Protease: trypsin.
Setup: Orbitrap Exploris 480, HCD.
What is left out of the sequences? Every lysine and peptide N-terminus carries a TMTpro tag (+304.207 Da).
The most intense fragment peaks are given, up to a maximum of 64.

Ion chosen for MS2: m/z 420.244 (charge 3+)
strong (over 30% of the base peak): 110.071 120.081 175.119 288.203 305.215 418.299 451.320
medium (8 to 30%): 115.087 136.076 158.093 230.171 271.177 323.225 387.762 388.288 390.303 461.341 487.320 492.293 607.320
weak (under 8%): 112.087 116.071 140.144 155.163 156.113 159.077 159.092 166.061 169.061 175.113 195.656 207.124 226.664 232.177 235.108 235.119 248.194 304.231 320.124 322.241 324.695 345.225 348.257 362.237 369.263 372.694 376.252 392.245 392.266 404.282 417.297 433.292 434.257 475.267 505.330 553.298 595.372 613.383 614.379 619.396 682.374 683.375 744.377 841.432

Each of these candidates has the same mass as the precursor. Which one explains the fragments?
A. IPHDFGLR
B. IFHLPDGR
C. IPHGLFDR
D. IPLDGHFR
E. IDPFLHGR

A, that is, IPHDFGLR. Matched ions (b and y): 9 for A, 3 for B, 6 for C, 5 for D and 3 for E.

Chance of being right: 99%
Interpreted peaks: 175.12 y1 | 288.20 y2 | 345.23 y3 | 492.29 y4 | 607.32 y5 | 744.38 y6 | 372.69 y6++ | 841.43 y7 | 418.30 b1 | 158.09 y1-NH3 | 271.18 y2-NH3 | 475.27 y4-NH3 | 390.30 a1 | 207.12 internal PH-CO | 235.12 internal PH | 320.12 internal DFG | 110.07 imm. H | 112.09 imm. R-NH3 | 120.08 imm. F | 305.22 tag ion